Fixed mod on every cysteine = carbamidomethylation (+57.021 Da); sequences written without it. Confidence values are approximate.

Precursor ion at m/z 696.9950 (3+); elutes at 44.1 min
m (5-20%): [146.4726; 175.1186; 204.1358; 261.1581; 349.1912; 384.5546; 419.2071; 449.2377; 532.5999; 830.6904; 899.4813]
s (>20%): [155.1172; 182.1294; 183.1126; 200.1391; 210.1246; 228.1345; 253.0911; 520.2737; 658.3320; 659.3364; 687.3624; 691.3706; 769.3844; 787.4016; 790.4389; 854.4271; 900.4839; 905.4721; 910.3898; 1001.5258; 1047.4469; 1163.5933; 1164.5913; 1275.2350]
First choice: RFDSSTSEHHDVGATTSVR, 90%
Molecular formula: C85H133N29O33
Precursor error: +0.5 ppm
Explained intensity: 28%
Bond coverage: 7 of 18
Protein match: tRNA pseudouridine synthase A-like protein (LtaPh_1909300, A0A640KFM5)
Neutral mass: 2087.963 Da
Explained peaks: 175.12 y1, 228.13 int(VGA), 419.21 b3, 691.37 y7, 790.44 y8, 905.47 y9, 910.39 b8, 1047.45 b9

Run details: The study's record names Leishmania tarentolae and Trypanosoma cruzi cruzi. Digestion of the proteins employed trypsin. For these measurements the instrument was Q Exactive and fragmentation was done by HCD.